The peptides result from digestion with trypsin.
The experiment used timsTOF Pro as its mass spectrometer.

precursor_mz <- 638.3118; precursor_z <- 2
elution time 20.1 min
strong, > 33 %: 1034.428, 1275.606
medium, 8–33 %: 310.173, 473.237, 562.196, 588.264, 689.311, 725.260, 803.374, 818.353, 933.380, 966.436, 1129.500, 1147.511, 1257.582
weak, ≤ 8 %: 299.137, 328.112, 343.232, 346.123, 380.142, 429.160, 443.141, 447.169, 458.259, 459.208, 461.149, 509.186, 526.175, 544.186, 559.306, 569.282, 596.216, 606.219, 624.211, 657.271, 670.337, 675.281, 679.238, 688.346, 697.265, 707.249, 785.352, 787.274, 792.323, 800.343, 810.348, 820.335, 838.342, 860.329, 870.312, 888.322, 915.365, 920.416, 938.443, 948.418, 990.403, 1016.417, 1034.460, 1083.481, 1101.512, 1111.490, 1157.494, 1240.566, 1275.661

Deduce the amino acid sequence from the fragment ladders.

The 2+ precursor at m/z 638.3118 corresponds to a neutral mass of 1274.609 Da.

y fragments, read from the C-terminus, starting with one water and one proton (19.018):
y2 310.173: +291.155 = a gap (could be K + Y, in either order)
y3 473.237: +163.064 = Y
y4 588.264: +115.027 = D
y5 689.311: +101.047 = T
y6 818.353: +129.042 = E
y7 933.380: +115.027 = D
y8 1034.428: +101.048 = T
y9 1147.511: +113.083 = L/I
Between the last y ion and the whole peptide (MH+): 128.11 = K

b ions read from the N-terminal end; the starting point is a proton (1.007):
b? 343.232: +342.225 = unidentified residues
b? 458.259: +115.027 = D
b? 688.346: +230.087 = a gap (could be E + T, in either order)
b? 803.374: +115.028 = D
b? 966.436: +163.062 = Y
b? 1129.500: +163.064 = Y
How far from the last b ion to MH+ minus water? 128.11 = K

The match is the peptide KITDETDYYK. Its calculated mass is 1274.603 Da. Note that the steps do not separate L from I.

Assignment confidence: high
Peaks accounted for: 310.17: y(2); 328.11: TDE-H2O internal; 343.23: b(3); 346.12: TDE internal; 380.14: TDY internal; 447.17: TDET internal; 458.26: b(4); 459.21: ITDE internal; 461.15: DETD internal; 473.24: y(3); 509.19: ETDY internal; 588.26: y(4); 670.34: b(6)-H2O; 688.35: b(6); 689.31: y(5); 800.34: y(6)-H2O; 803.37: b(7); 818.35: y(6); 915.37: y(7)-H2O; 933.38: y(7); 938.44: a(8); 948.42: b(8)-H2O; 966.44: b(8); 1016.42: y(8)-H2O; 1034.43: y(8); 1111.49: b(9)-H2O; 1129.50: b(9); 1147.51: y(9); 1275.61: precursor